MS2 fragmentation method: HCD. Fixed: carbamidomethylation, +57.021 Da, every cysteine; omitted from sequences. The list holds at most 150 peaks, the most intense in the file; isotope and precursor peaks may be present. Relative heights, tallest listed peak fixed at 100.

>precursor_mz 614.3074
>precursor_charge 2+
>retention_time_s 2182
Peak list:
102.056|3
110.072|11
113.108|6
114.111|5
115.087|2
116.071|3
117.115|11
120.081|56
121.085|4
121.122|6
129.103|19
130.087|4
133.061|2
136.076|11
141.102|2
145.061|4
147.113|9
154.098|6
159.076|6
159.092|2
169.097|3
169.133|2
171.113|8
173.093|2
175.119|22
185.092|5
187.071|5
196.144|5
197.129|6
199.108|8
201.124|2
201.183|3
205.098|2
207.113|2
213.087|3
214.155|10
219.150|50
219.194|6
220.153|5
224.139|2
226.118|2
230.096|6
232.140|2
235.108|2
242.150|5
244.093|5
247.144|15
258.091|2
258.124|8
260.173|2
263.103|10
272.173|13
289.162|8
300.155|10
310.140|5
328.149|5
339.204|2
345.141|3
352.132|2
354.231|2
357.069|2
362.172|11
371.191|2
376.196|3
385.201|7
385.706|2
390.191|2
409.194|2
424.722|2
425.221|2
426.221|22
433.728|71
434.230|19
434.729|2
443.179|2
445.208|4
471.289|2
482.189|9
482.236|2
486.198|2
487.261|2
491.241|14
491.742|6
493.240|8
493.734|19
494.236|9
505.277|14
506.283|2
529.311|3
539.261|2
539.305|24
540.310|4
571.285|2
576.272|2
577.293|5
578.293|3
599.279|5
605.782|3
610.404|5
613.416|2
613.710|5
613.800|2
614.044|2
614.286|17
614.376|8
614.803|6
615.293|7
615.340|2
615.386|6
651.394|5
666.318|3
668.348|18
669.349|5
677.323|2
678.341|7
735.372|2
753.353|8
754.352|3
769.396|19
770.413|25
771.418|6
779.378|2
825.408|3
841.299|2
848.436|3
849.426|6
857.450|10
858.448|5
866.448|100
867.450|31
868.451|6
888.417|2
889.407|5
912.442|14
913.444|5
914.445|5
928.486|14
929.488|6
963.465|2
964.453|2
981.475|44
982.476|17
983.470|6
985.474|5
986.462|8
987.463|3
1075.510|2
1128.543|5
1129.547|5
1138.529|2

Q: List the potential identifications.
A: VFDPTEIHNR (0.99)

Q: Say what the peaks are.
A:
102.056	immonium E
110.072	immonium H
120.081	immonium F
121.085	immonium F iso1
171.113	int(PT-CO)
175.119	y1
185.092	int(DP-CO)
199.108	int(PT)
213.087	int(DP)
219.150	a2
220.153	a2 iso1
235.108	int(FD-CO)
247.144	b2
263.103	int(FD)
289.162	y2
310.140	int(PTE-H2O)
328.149	int(PTE)
362.172	b3
376.196	y6-H2O^2+
385.201	y6^2+
385.706	y6^2+ iso1
409.194	y3-NH3
424.722	y7-H2O^2+
425.221	y7-H2O^2+ iso1
426.221	y3
433.728	y7^2+
434.230	y7^2+ iso1
434.729	y7^2+ iso2
443.179	int(DPTE)
482.236	y8-H2O^2+
491.241	y8^2+
491.742	y8^2+ iso1
494.236	int(EIHN)
539.305	y4
540.310	y4 iso1
578.293	int(PTEIH)
668.348	y5
669.349	y5 iso1
769.396	y6
848.436	y7-H2O
849.426	y7-NH3
866.448	y7
867.450	y7 iso1
868.451	y7 iso2
963.465	y8-H2O
964.453	y8-NH3
981.475	y8
982.476	y8 iso1
1128.543	y9
1129.547	y9 iso1

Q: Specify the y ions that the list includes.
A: y1, y2, y3, y4, y5, y6, y7, y8 and y9.

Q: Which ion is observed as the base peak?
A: At m/z 866.448: y7, corresponding to the last 7 residues (PTEIHNR), charge 1+.

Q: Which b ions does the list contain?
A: b2 and b3.